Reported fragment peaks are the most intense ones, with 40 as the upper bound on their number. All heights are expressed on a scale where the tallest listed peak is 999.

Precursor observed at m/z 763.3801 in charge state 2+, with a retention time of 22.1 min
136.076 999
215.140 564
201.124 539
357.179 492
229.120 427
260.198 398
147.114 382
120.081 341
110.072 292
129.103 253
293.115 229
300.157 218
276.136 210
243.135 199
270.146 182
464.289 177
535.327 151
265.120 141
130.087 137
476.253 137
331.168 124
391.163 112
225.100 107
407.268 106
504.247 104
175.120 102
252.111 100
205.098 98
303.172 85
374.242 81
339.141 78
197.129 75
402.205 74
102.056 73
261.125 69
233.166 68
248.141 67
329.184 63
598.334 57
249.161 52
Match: ELYEYVMSHNLK (confidence 90%)
Calculated monoisotopic mass: 1524.7283 Da | Precursor mass error: +11.4 ppm | Bond coverage: 5 of 11 | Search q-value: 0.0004 | Protein: Carnitine O-acetyltransferase mitochondrial (CSKR_100338, A0A419PE51) | Protein positions: 82-93 | Protein's organism: Clonorchis sinensis | Precursor neutral mass: 1524.746 Da | Order not shown by the fragments: E1-L2, Y3-M7, S8-H9
Identified fragments: a_1 102.056, imm(H) 110.072, y_1-H2O 129.103, y_1-NH3 130.087, imm(Y) 136.076, y_1 147.114, a_2 215.140, b_2 243.135, y_2 260.198, internal-SHN 339.141, y_3 374.242, y_5 598.334

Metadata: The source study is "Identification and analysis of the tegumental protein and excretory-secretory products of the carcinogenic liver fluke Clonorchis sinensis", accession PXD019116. The study's record names Rattus norvegicus and Clonorchis sinensis. Proteome characterisation of adult Clonorchis sinensis liver flukes, a carcinogenic parasite, to find excretory-secretory products, tegument proteins and outer surface proteins. Three fractions were each analysed once: 6-h culture supernatant, sequentially extracted tegument, and surface-biotinylated proteins purified by streptavidin. Experimental condition: time: adult stage. The enzyme used for digestion was trypsin. Instrument: LTQ Orbitrap Elite.